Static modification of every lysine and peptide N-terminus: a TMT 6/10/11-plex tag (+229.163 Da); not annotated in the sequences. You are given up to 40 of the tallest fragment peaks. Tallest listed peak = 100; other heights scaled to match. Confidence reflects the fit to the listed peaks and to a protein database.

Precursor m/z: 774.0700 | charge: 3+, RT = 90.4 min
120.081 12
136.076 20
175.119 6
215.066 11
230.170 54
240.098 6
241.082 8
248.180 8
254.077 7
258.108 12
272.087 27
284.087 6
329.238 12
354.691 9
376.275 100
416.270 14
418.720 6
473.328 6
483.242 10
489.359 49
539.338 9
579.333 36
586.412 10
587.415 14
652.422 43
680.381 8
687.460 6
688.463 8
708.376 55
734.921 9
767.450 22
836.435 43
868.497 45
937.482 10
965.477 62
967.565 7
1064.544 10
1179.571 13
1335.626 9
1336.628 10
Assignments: 376.275: y1 | 489.359: y2 | 652.422: y3 | 767.450: y4 | 868.497: y5 | 967.565: y6 | 329.238: b1 | 416.270: b2 | 579.333: b3 | 708.376: b4 | 836.435: b5 | 965.477: b6 | 1064.544: b7 | 1179.571: b8 | 1335.626: b10-H2O | 680.381: a4 | 937.482: a6 | 240.098: int. EQ-H2O | 258.108: int. EQ | 136.076: imm. Y | 230.170: whole tag | 1336.628: b10-H2O iso1
Assignment: VSYEQEVDSSVTDYLK (0.99)
Calculated monoisotopic mass: 2319.1888 Da
Intensity explained: 79%
Source protein: Gamma-glutamyl transpeptidase, isoform A (Ggt-1, Q9VWT3)
Residues: 514-529
Neutral mass: 2319.188 Da
Order not fixed by the main ion series: none

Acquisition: The sample was obtained from Drosophila melanogaster. Recorded for this sample: run type: fraction series; strain: w1118; material: thorax (skeletal muscle), male; mixed conditions: age 1 week and 8 weeks; fraction: 9. Peptides were produced with trypsin as the protease. The measurements used Orbitrap Fusion as the mass spectrometer and HCD for fragmentation.